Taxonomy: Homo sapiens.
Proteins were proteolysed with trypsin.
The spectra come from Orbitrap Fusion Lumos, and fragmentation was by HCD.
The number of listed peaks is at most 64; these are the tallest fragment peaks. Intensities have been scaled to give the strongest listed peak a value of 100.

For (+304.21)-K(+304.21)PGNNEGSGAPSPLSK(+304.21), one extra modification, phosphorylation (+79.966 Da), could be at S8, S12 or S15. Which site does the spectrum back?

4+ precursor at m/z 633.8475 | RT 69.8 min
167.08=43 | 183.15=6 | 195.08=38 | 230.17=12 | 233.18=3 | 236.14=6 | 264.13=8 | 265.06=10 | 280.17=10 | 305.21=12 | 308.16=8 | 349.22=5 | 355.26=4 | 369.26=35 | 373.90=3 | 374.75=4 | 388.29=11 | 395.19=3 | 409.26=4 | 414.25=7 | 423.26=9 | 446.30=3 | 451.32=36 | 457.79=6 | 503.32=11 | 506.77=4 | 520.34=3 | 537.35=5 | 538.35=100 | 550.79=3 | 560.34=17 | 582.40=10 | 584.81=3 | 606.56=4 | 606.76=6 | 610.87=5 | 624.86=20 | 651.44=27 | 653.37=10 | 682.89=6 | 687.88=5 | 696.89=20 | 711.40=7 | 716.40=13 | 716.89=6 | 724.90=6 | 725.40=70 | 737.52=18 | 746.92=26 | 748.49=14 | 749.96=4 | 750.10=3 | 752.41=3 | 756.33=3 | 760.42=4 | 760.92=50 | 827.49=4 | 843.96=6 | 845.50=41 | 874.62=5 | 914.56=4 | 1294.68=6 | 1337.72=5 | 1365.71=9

Compatible with y_2 at 538.35, y_3 at 651.44 and y_4 at 748.49: S12. Not compatible: S15. Localization to S12 is in line with b_8(2+) at 696.89, b_9(2+) at 725.40 and b_10(2+) at 760.92; localization to S8 is not. The modification is placed on S12, which gives (+304.21)-K(+304.21)PGNNEGSGAPS(+79.97)PLSK(+304.21).

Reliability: very high, 99%
Peak annotations:
265.06  int PS(+79.97)
305.21  whole tag
369.26  b_1(2+)
374.75  y_4(2+)
409.26  y_5-98(2+)
446.30  b_3(2+)
451.32  y_1
457.79  y_6-98(2+)
503.32  b_4(2+)
506.77  y_6(2+)
520.34  y_2-18
538.35  y_2
560.34  b_5(2+)
624.86  b_6(2+)
651.44  y_3
653.37  b_7(2+)
687.88  b_8-18(2+)
696.89  b_8(2+)
716.40  b_9-18(2+)
716.89  b_9-17(2+)
725.40  b_9(2+)
737.52  b_1
748.49  y_4
752.41  b_10-17(2+)
760.92  b_10(2+)
843.96  b_12-98(2+)
914.56  y_6-98